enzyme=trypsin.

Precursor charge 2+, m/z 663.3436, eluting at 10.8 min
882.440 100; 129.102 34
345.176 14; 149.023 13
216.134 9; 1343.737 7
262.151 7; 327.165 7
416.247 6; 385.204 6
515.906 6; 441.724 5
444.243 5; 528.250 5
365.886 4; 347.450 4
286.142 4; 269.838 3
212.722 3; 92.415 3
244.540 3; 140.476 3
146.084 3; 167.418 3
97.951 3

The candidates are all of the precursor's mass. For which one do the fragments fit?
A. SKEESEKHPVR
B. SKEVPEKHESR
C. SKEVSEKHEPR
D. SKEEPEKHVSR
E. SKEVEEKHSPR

Answer: B

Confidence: confident, 99%
Fragment ions:
  216.134 b2
  262.151 y2
  327.165 b3-H2O
  345.176 b3
  416.247 a4
  441.724 y7^2+
  444.243 b4
  528.250 y4
  882.440 y7